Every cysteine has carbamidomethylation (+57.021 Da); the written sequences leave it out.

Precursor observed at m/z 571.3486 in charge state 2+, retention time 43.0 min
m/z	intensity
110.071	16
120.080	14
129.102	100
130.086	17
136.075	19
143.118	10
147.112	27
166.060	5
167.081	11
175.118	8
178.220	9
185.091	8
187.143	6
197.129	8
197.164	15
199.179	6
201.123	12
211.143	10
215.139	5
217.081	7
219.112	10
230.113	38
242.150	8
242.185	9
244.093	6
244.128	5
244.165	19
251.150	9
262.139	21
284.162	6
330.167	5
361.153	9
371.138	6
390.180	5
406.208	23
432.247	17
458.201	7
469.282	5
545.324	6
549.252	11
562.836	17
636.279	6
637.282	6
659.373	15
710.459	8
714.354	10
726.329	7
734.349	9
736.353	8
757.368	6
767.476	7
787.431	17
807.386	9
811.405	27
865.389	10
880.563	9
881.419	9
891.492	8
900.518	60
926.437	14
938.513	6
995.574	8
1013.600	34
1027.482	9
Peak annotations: y1 +K at 147.112 | y2 +D at 262.139 | y4 +GI at 432.247 | y5 +I at 545.324 | y6 +N at 659.373 | y7 +Q at 787.431 | y8 +L at 900.518 | y9 +L at 1013.600 | b2 +KL at 242.185 | b6 at 710.459 | b7 +G at 767.476 | b8 +I at 880.563 | b9 +D at 995.574 | y1-H2O at 129.102 | y1-NH3 at 130.086 | y2-H2O at 244.128 | precursor-NH3 2+ at 562.836
Best hit: KLLQNIGIDK
Estimated confidence: very high
Molecular formula: C51H92N14O15
Calculated monoisotopic mass: 1140.6867 Da
Precursor error: -3.5 ppm
Bond coverage: 9 of 9
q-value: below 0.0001
From protein: Zinc transporter ZIP6 (SLC39A6, Q13433)
Location: 77-86
Observed mass: 1140.683 Da
Stretches of unproven order: none

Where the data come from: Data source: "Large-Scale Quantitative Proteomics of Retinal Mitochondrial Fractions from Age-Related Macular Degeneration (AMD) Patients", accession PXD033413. The material is from Homo sapiens. Conditions of this sample: material: retinal pigment epithelium, organelle-enriched fraction; clinical group: early AMD (Minnesota Grading System stage 2). Proteins were digested with trypsin. The instrument used was Orbitrap Fusion Lumos.